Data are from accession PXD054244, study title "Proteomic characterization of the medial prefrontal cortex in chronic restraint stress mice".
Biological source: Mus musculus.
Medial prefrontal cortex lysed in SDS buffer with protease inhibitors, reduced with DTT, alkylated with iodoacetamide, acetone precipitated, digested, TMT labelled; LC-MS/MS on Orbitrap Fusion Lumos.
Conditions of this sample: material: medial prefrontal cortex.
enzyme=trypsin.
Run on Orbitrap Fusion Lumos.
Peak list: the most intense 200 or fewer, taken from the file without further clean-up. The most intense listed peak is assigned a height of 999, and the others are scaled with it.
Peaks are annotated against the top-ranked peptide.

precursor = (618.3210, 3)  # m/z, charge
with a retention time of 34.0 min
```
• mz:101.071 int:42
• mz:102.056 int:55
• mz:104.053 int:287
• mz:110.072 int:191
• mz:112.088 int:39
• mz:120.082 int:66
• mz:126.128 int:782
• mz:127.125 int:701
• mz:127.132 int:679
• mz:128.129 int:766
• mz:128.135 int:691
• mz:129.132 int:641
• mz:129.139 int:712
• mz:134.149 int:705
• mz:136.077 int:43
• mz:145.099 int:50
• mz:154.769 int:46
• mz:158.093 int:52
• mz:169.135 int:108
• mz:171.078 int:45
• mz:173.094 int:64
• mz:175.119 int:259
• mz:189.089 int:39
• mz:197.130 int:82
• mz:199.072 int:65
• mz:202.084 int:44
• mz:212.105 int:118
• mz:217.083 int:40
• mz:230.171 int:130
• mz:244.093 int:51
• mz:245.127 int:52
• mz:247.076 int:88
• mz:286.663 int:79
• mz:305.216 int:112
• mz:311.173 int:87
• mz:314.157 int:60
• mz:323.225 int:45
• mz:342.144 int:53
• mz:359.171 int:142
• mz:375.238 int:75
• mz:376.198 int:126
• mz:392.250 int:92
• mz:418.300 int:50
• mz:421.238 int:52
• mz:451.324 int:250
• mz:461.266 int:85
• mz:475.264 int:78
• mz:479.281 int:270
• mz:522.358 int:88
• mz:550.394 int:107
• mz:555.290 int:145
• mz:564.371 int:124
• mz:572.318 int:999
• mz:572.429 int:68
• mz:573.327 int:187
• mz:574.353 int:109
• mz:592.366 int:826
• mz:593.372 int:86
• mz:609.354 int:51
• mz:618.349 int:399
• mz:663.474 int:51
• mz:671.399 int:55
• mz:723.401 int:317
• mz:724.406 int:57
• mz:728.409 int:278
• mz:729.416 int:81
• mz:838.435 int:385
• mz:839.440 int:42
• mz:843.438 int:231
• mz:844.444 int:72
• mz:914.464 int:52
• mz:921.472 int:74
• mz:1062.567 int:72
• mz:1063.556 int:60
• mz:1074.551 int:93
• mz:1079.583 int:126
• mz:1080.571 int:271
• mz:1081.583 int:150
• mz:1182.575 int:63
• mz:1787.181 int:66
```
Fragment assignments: y1 +R (175.119); y3 +NS (376.198); y4 +V (475.264); y5 +P (572.318); y5 2+ (286.663); y7 +GV (728.409); y8 +D (843.438); y9 +A (914.464); b1 +[+304.2071]-S (392.250); b2 +S (479.281); b3 +L (592.366); b4 +M (723.401); b5 +D (838.435); b9 (1182.575); y1-NH3 (158.093); y2-NH3 (245.127); y3-NH3 (359.171); y5-NH3 (555.290); b2-H2O (461.266); b3-H2O (574.353); b6-H2O (921.472); a3 (564.371); internal TA-CO (145.099); internal VP-CO (169.135); internal TA (173.094); internal DT-CO (189.089); internal VP (197.130); internal DT-H2O (199.072); internal NS (202.084); internal DT (217.083); internal ADG (244.093); internal MD (247.076); internal PVN (311.173); imm M (104.053); imm R-NH3 (112.088); intact tag (305.216); tag reporter (126.128); tag reporter (127.125); tag reporter (127.132); tag reporter (128.129); tag reporter (128.135); tag reporter (129.132); tag reporter (129.139); tag reporter (134.149); b3 M+1 (593.372); b4 M+1 (724.406); y7 M+1 (729.416); b5 M+1 (839.440); y8 M+1 (844.444)
Assignment: [+304.2071]-SSLMDTADGVPVNSR
Confidence: almost certain, 99%
Close rivals: nothing close
Mods: a TMTpro tag on the N-terminus | Calculated mass: 1851.9321 Da | Precursor error: +4.9 ppm | Intensity explained: 79% | Protein: Disco-interacting protein 2 homolog B (Dip2b, Q3UH60) | Protein's organism: Mus musculus | Observed mass: 1851.941 Da | Residues whose order the peaks leave open: N13-S14